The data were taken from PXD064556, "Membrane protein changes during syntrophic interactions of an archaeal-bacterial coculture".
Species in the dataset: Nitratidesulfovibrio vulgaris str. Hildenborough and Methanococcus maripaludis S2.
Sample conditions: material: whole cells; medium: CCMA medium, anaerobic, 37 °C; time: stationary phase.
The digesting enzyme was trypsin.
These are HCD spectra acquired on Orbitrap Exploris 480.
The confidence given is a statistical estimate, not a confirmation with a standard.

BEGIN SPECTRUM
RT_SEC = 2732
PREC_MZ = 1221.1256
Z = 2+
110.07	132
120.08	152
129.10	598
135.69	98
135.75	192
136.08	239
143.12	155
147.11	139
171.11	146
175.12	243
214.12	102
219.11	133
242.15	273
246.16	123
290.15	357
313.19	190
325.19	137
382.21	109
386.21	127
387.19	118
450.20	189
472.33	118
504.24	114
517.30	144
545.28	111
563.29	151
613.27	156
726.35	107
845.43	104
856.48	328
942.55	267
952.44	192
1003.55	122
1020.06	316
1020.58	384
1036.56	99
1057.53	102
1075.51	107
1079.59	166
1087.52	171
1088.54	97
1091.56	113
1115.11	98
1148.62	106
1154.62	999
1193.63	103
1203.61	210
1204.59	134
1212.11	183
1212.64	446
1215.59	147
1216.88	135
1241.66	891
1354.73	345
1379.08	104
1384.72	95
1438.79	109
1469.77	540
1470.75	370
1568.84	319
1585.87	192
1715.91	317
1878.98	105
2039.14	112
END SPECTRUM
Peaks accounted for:
- y1 +R, 175.12
- y2 +A, 246.16
- y4 +LI, 472.33
- y8, 942.55
- y10 +PD, 1154.62
- y11 +S, 1241.66
- y12 +L, 1354.73
- y13 +D, 1469.77
- y14 +V, 1568.84
- y15 +F, 1715.91
- y16 +Y, 1878.98
- b3 +IAG, 242.15
- b6 +YSA, 563.29
- b7 +Y, 726.35
- b10 +FVD, 1087.52
- y19-H2O^2, 1091.56
- b6-H2O, 545.28
- p-H2O^2, 1212.11
- Imm-F, 120.08
- Imm-Y, 136.08
Putative IDs: {"IAGYSAYFVDLSPDLQNDLIAR": 0.99}
Modified residues: none | Formula: C111H169N27O35 | Calculated monoisotopic mass: 2440.2274 Da | Intensity explained: 43% | Backbone bonds with an ion: 12 of 21 | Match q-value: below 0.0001 | From protein: Isethionate sulfite-lyase (iseG, Q727N1) | Protein positions: 801-822 | Protein's organism: Nitratidesulfovibrio vulgaris | Measured neutral mass: 2440.237 Da | Residues the ladder does not order: I1-G3, Y4-A6, P13-D14, L15-D18
Likely co-fragmented peptide: FAALPNLVLDREVFPELLQEK (2+, m/z 1221.18): y1 147.11, b2 219.11, b3 290.15, y7 856.48, y8 1003.55, b14 1585.87